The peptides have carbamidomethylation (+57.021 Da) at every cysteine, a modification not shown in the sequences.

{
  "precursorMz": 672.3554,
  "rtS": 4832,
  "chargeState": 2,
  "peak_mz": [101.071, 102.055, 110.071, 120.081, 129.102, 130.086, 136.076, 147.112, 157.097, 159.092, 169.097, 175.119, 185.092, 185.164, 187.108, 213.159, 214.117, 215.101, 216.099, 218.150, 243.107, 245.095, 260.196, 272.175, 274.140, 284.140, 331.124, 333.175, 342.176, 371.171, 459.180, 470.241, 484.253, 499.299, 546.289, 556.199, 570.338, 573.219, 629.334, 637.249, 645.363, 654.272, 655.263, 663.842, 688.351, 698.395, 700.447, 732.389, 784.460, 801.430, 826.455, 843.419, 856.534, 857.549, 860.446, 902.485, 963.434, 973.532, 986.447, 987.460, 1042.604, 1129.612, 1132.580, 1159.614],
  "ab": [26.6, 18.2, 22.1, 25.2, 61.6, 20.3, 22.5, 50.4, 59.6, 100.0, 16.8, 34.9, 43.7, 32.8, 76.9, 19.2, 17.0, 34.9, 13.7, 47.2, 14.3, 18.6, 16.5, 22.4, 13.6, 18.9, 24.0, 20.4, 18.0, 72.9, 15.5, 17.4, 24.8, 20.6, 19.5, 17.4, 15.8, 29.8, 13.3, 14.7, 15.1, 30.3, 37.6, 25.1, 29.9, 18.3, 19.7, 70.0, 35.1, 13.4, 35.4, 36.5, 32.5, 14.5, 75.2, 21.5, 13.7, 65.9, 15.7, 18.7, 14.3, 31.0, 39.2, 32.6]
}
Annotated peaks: 101.071 Imm-Q, 129.102 y1-H2O, 130.086 y1-NH3, 147.112 y1, 157.097 a2, 159.092 Imm-W, 169.097 int SV-H2O, 185.092 b2, 187.108 int SV, 214.117 int VN, 215.101 int VD, 216.099 int QS, 218.150 y2, 284.140 int PW, 333.175 y3, 371.171 b3, 484.253 b4, 546.289 y5, 645.363 y6, 663.842 precursor-NH3++, 732.389 y7, 843.419 y8-NH3, 860.446 y8, 973.532 y9, 1159.614 y10
Rank 1: SPWLQSVNVDAK - 99%
Elemental formula: C60H94N16O19
Calculated mass: 1342.6881 Da
Explained intensity: 55%
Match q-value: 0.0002
Neutral mass: 1342.696 Da
Probable co-eluting peptide: ADKDNAVFNTIQQAPNLR, 3+, precursor 672.35. Ions: 175.119 y1, 499.299 y4, 570.338 y5, 698.395 y6, 826.455 y7

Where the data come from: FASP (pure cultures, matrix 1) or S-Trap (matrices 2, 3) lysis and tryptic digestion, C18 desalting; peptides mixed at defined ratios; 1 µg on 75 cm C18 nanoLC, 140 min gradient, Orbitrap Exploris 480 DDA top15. Proteins were subjected to digestion with trypsin. Fragment spectra were generated by HCD and measured on Orbitrap Exploris 480.